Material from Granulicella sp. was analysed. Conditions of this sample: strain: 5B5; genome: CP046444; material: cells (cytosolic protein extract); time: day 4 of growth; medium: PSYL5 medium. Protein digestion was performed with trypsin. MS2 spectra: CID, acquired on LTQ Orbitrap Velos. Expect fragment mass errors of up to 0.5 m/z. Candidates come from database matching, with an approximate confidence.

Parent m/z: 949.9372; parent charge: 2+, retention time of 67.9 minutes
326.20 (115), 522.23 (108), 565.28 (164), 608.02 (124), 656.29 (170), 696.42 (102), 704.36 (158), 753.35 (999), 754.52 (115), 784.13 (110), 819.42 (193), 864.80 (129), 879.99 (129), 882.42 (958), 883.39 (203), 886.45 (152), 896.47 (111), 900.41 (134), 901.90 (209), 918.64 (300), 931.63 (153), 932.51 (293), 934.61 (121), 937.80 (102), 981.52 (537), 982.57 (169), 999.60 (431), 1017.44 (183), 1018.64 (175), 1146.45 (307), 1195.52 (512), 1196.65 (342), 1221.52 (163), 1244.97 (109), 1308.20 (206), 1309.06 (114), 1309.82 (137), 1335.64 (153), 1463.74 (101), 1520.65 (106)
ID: TMETQLDVVEGMQFDR - 0.99
PTMs: none
Molecular formula: C79H127N21O29S2
Monoisotopic mass: 1897.8550 Da
Error: +2.6 ppm
Share of listed intensity explained: 65%
Backbone bonds with an ion: 7 of 15
Matched peaks: y4 at 565.28 | y5 at 696.42 | y6 at 753.35 | y7 at 882.42 | y8 at 981.52 | y10 at 1195.52 | b6 at 704.36 | b7 at 819.42 | b8 at 918.64 | b9 at 1017.44 | b10 at 1146.45 | y13-NH3 at 1520.65 | b8-H2O at 900.41 | b9-H2O at 999.60 | y6 13C at 754.52 | y7 13C at 883.39 | y8 13C at 982.57 | y10 13C at 1196.65